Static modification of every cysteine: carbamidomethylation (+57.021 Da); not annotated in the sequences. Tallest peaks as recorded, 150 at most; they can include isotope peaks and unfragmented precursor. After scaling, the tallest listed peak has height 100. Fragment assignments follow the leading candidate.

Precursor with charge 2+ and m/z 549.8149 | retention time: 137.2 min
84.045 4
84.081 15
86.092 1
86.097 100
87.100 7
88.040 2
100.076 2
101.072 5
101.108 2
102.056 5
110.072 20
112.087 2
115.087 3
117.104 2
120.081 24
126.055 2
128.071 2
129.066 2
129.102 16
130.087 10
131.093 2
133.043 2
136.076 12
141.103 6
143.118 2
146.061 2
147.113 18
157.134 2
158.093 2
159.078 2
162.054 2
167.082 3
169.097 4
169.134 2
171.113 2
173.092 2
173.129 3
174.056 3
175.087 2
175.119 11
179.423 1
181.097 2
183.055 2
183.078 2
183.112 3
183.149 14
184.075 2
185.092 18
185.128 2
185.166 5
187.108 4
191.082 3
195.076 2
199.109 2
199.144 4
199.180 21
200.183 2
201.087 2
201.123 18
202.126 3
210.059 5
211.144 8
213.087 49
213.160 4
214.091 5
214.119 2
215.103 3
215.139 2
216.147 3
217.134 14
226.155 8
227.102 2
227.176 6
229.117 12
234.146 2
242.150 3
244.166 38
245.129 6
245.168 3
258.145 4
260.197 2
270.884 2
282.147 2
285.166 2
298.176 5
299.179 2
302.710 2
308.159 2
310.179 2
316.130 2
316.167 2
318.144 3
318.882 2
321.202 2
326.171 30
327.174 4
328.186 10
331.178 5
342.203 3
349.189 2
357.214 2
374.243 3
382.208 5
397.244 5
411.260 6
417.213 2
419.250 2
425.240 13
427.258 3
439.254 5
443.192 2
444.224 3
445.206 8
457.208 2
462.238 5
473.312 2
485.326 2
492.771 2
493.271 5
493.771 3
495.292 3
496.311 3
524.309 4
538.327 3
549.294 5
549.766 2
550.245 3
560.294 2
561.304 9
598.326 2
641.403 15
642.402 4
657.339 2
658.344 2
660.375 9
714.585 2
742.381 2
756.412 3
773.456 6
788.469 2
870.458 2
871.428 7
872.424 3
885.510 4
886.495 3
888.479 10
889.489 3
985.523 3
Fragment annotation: 147.11 y(1) +K, 244.17 y(2) +P, 462.24 y(3) +W[Dioxidation], 561.30 y(4) +V, 660.38 y(5) +V, 773.46 y(6) +I, 888.48 y(7) +D, 985.52 y(8) +P, 493.27 y(8)(2+), 211.14 b(2) +LP, 326.17 b(3) +D, 439.25 b(4) +I, 538.33 b(5) +V, 129.10 y(1)-H2O, 130.09 y(1)-NH3, 226.16 y(2)-H2O, 444.22 y(3)-H2O, 445.21 y(3)-NH3, 308.16 b(3)-H2O, 183.15 a(2), 298.18 a(3), 411.26 a(4), 328.19 int(DIV), 417.21 int(VVW[Dioxidation]), 425.24 int(PDIV), 427.26 int(DIVV), 524.31 int(PDIVV), 742.38 int(PDIVVW[Dioxidation]), 84.08 Imm-K-NH3, 86.10 Imm-L/I, 88.04 Imm-D, 101.11 Imm-K, 87.10 Imm-L/I 13C, 245.17 y(2) 13C, 299.18 a(3) 13C, 327.17 b(3) 13C, 493.77 y(8)(2+) 13C, 889.49 y(7) 13C
What it could be:
1. LPDIVVW[Dioxidation]PK (90%)
Modifications: dioxidation on W7
Molecular formula: C53H83N11O14
Calculated mass: 1097.6121 Da
Bonds covered: 8 of 8
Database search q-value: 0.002
Organism: Caenorhabditis elegans
Neutral mass: 1097.615 Da
Order not shown by the fragments: none

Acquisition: Organisms in this study: Caenorhabditis elegans and Homo sapiens. The peptides result from digestion with trypsin. Tandem mass spectra were obtained on Q Exactive HF by means of HCD fragmentation.